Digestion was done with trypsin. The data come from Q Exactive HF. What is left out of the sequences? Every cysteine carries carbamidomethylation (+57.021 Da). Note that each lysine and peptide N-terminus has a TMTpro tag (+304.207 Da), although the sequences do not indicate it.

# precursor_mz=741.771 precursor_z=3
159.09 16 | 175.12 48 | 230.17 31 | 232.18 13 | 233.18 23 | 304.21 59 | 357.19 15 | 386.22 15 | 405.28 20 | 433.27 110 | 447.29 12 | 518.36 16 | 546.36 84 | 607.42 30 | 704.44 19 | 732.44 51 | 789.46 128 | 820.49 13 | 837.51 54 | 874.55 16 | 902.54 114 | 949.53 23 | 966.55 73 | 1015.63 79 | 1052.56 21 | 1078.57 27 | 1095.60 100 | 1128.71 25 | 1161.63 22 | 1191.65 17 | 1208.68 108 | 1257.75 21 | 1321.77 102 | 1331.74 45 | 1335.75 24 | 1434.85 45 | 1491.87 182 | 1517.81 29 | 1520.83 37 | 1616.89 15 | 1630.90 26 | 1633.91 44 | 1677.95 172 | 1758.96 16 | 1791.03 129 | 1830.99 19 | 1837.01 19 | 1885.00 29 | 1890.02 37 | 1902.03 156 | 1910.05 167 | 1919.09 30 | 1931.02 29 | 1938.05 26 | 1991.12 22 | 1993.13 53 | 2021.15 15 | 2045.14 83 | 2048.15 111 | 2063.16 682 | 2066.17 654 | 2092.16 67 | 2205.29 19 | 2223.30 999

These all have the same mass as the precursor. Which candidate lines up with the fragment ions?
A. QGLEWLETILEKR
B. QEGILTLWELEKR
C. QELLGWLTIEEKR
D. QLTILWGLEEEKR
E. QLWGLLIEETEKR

Answer: E
For the b and y ions, the match counts are 7 for A, 7 for B, 6 for C, 8 for D and 21 for E.

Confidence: 99%
Assignments:
159.09	imm W
175.12	y1
304.21	y2++
357.19	internal LWG
405.28	a1
433.27	b1
518.36	a2
546.36	b2
607.42	y2
704.44	a3
732.44	b3
789.46	b4
820.49	y4-NH3
837.51	y4
874.55	a5
902.54	b5
949.53	y5-NH3
966.55	y5
1015.63	b6
1078.57	y6-NH3
1095.60	y6
1128.71	b7
1191.65	y7-NH3
1208.68	y7
1257.75	b8
1321.77	y8
1434.85	y9
1491.87	y10
1616.89	b11
1677.95	y11
1791.03	y12
2223.30	p